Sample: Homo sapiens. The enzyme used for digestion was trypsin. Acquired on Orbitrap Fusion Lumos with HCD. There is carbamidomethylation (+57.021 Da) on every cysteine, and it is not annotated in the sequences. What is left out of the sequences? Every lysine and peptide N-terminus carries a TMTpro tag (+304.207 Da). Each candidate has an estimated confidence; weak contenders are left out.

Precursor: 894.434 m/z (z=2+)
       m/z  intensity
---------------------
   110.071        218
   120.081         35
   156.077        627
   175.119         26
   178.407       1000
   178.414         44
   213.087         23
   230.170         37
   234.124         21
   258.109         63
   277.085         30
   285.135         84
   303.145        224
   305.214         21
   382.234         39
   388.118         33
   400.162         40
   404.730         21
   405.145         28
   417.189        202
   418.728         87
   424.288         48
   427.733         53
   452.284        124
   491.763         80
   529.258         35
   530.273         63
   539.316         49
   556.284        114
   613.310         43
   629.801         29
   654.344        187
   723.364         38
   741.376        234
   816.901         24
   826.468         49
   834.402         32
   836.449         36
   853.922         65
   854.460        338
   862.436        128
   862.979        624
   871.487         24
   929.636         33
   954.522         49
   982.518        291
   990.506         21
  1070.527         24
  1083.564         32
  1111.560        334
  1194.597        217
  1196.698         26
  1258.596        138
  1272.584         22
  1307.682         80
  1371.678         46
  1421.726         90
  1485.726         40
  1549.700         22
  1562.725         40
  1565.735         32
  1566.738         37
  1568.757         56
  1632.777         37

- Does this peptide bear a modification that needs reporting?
  Yes, the following: oxidation on M8.

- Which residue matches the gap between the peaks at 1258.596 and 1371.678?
  For a gap of 113.082, the match is leucine or isoleucine (L/I), with residue mass 113.084.

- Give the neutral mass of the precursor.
  1786.853 Da, obtained as 2 × (m/z − 1.00728).

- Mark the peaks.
  110.071: Imm-H; 120.081: Imm-F; 156.077: y1; 258.109: int. QE; 277.085: int. EM(ox); 285.135: y2-18; 303.145: y2; 305.214: whole tag; 400.162: y3-17; 405.145: int. QEM(ox); 417.189: y3; 424.288: a1; 452.284: b1; 530.273: y4; 539.316: b2; 613.310: y5-64; 654.344: b3; 723.364: b4-18; 741.376: b4; 826.468: a5; 836.449: b5-18; 854.460: b5; 862.436: p-64(2+); 954.522: a6; 982.518: b6; 1070.527: y9-64; 1083.564: a7; 1111.560: b7; 1194.597: b8-64; 1258.596: b8; 1272.584: y11-64; 1307.682: b9-64; 1371.678: b9; 1421.726: b10-64; 1485.726: b10

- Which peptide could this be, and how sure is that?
  FSDSLQEM(ox)INFH, probability 99%

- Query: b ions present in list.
  b1, b2, b3, b4, b5, b6, b7, b8, b9 and b10.